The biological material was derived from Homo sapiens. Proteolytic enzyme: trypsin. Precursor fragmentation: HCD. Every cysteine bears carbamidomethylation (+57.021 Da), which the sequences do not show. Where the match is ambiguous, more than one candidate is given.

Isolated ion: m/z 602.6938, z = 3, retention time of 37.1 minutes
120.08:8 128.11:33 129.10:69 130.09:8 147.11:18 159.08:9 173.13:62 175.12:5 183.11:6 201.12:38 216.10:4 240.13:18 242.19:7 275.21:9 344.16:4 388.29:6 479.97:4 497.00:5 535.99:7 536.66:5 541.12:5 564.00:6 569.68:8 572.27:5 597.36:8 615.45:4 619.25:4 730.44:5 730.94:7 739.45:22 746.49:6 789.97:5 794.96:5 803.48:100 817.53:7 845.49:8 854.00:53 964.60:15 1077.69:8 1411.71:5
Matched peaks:
803.48	y15++
129.10	y1-H2O+
173.13	a2+
854.00	y16++
201.12	b2+
739.45	y13++
147.11	y1+
240.13	b3-H2O+
964.60	y8+
159.08	internal TG
275.21	y2+
120.08	Imm-F
130.09	y1-NH3+
845.49	y16-NH3++
569.68	y16+++
1077.69	y9+
242.19	internal KI
535.99	y15+++
730.94	y13-NH3++
817.53	y7+
746.49	y6+
388.29	y3+
183.11	b2-H2O+
794.96	y15-NH3++
730.44	y13-H2O++
344.16	internal TGAN
615.45	y5+
216.10	internal NT
Top hit: VTGANTGKIFAMKVLKK
Probability: 0.99
Modified residues: none | Chemical formula: C82H144N22O21S | Monoisotopic mass: 1805.0597 Da | Explained intensity: 85% | Residues whose order the peaks leave open: G3-A4, N5-K8, K13-V14